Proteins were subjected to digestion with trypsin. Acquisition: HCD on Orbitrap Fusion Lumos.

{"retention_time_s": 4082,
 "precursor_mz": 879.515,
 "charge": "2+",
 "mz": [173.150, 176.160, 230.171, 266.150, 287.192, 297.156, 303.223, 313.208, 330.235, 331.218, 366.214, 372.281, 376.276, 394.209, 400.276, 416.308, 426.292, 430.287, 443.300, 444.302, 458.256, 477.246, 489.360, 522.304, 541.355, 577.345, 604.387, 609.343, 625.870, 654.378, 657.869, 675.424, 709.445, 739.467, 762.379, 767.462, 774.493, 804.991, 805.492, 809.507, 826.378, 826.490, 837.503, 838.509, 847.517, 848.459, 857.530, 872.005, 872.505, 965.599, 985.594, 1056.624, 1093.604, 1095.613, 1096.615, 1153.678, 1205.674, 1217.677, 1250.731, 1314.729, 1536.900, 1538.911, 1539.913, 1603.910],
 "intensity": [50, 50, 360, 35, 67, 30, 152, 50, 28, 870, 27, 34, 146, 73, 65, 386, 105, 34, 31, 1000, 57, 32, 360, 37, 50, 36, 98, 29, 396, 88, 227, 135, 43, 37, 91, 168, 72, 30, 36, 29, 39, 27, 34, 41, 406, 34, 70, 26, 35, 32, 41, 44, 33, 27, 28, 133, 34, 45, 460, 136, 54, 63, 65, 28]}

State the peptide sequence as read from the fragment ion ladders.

Precursor m/z 879.515 at 2+ works out to 1757.015 Da neutral mass.

y ions, from the C-terminus, starting at water plus a proton (19.018):
y1 376.276: +357.258 = K(+229.16)
y2 489.360: +113.084 = L/I
y3 604.387: +115.027 = D
y4 675.424: +71.037 = A
y5 774.493: +99.069 = V
y(n) 1217.677: +443.184 = a gap that this step does not resolve
y(n) 1314.729: +97.052 = P
Remaining mass between the last y ion and MH+: 443.29 = a gap (could be L/I + T, after taking off the terminal +229.16, in either order)

b series, N-terminal residue first, counted from a proton (1.007):
b1 331.218: +330.211 = T with the terminal +229.16
b2 444.302: +113.084 = L/I
b3 541.355: +97.053 = P
b5 709.445: +168.090 = a gap (could be A + P, in either order)
b6 837.503: +128.058 = Q

Between the cleavages of b 837.503 and y 774.493, by the precursor mass: 147.03 = M(+15.99)

Together the steps give [TMT6plex]-TLP<168.090>QM[Oxidation]VADLK[TMT6plex], with each open stretch written as its mass. Each L may be isoleucine.

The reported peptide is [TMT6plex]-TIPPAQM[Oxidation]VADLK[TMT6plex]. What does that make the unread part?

PA accounts for the 168.090 gap (calc. 168.090).
Peptide mass: 1757.016 Da (calculated).

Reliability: 99%
Labelled peaks: tag ion (230.171); internal PPA (266.150); internal PAQ (297.156); a1 (303.223); b1 (331.218); y1 (376.276); internal PPAQ (394.209); a2 (416.308); b2-H2O (426.292); b2 (444.302); y2 (489.360); b3 (541.355); y9-CH4SO 2+ (577.345); y3 (604.387); y9 2+ (609.343); y10-CH4SO 2+ (625.870); y10 2+ (657.869); y4 (675.424); b5 (709.445); y5 (774.493); a6 (809.507); b6 (837.503); prec-CH4SO 2+ (847.517); y6-CH4SO (857.530); y7-CH4SO (985.594); y8-CH4SO (1056.624); y9-CH4SO (1153.678); b10-CH4SO (1205.674); y9 (1217.677); y10-CH4SO (1250.731); y10 (1314.729)